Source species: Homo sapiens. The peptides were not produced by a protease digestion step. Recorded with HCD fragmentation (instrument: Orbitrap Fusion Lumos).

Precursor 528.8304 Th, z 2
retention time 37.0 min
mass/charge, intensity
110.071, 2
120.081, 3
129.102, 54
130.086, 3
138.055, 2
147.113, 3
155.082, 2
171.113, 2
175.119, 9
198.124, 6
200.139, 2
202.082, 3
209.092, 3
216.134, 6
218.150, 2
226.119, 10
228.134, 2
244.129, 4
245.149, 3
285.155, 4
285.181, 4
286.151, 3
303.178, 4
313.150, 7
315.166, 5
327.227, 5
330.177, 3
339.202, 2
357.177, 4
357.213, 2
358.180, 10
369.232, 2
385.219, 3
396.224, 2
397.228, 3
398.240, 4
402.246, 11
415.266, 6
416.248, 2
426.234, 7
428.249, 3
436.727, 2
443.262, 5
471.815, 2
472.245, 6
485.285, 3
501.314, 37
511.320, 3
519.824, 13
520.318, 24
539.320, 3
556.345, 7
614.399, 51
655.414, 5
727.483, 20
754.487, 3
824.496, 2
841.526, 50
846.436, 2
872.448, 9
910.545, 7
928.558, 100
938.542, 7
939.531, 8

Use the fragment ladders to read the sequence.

The precursor m/z of 528.8304 at charge 2+ translates to a neutral mass of 1055.646 Da.

y series, read from the C-terminus, starting from water plus a proton (19.018):
y1 175.119: +156.101 = R
y2 303.178: +128.059 = Q
y3 402.246: +99.068 = V
y4 501.314: +99.068 = V
y5 614.399: +113.085 = L/I
y6 727.483: +113.084 = L/I
y7 841.526: +114.043 = N
y8 928.558: +87.032 = S
Mass difference, last y ion to MH+: 128.10 = K

Series: b; read from: N-terminus; start: a proton (1.007):
b2 216.134: +215.127 = a gap that may be K + S (this step gives no order)
b3 330.177: +114.043 = N
b4 443.262: +113.085 = L/I
b5 556.345: +113.083 = L/I
b6 655.414: +99.069 = V
b7 754.487: +99.073 = V
Spacing between the final b ion and MH+ minus water: 284.16 = a gap that may be Q + R (this step gives no order)

It matches KSNLIVVQR, which is 1055.645 Da by calculation. Note that the steps do not separate L from I.

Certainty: 0.99
Annotation: 175.119 y1+, 303.178 y2+, 402.246 y3+, 501.314 y4+, 614.399 y5+, 727.483 y6+, 841.526 y7+, 928.558 y8+, 216.134 b2+, 330.177 b3+, 443.262 b4+, 556.345 b5+, 655.414 b6+, 754.487 b7+, 286.151 y2-NH3+, 385.219 y3-NH3+, 824.496 y7-NH3+, 910.545 y8-H2O+, 198.124 b2-H2O+, 313.150 b3-NH3+, 426.234 b4-NH3+, 539.320 b5-NH3+, 369.232 b7-NH3++, 415.266 a4+, 519.824 p-H2O++, 520.318 p-NH3++, 200.139 NL-CO internal, 202.082 SN internal, 228.134 NL internal, 315.166 SNL internal, 428.249 SNLI internal